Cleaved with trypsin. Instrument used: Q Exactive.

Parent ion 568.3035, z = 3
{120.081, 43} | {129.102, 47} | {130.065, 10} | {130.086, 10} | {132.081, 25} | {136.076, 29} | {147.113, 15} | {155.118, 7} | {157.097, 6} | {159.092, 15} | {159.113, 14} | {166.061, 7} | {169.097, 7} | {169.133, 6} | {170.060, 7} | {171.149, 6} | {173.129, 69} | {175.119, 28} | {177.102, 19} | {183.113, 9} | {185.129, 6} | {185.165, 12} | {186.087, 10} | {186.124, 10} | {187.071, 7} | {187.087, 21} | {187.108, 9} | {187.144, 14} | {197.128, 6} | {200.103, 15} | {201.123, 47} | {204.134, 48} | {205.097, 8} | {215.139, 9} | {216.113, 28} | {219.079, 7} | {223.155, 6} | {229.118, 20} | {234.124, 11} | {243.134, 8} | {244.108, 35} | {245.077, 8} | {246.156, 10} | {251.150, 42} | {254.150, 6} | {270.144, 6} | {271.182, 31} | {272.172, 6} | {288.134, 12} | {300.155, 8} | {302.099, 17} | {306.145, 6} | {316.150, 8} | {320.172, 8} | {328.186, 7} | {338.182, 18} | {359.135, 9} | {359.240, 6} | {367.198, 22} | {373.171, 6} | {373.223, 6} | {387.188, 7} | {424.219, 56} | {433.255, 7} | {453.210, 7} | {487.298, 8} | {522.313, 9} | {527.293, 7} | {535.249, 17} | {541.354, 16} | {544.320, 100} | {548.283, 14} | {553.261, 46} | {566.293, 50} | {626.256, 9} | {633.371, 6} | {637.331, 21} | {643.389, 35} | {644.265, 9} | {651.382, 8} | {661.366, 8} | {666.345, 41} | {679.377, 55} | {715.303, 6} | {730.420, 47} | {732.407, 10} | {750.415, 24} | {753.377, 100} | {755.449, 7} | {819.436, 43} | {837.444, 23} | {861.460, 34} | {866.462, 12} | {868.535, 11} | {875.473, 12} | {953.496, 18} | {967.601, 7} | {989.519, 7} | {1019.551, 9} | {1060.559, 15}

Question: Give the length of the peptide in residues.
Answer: Length: 16 residues.

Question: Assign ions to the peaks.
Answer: y1-H2O (129.10); y1-NH3 (130.09); immonium Y (136.08); y1 (147.11); y2-H2O (186.12); y2-NH3 (187.11); y2 (204.13); a2 (223.16); b2 (251.15); int DLA (300.16); int SLD (316.15); b3-H2O (320.17); b3 (338.18); y3 (367.20); int DLAS (387.19); y4 (424.22); b4-H2O (433.26); int HSLD (453.21); y5-H2O (535.25); b5-H2O (548.28); y5 (553.26); b5 (566.29); a6 (651.38); b6-H2O (661.37); y6 (666.35); b6 (679.38); b7-H2O (732.41); b7 (750.42); y7 (753.38); b8-H2O (819.44); b8 (837.44); y8 (866.46); y9 (953.50); b10-H2O (1019.55)

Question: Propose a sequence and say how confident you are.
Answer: LHSLDLASLSLEGYGK
Certainty: 0.99
Lower-ranked matches: n/a

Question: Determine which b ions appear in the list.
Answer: b2, b3, b5, b6, b7 and b8.

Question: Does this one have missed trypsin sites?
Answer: Missed cleavages: none.

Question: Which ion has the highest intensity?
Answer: m/z 753.377: y7, the last 7 residues (SLEGYGK), charge 1+.

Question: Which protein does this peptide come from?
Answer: Acyl-CoA dehydrogenase family member 11 (ACAD11, E6ZIY7), residues 147 to 162; it is shared, with other genes numbering 7.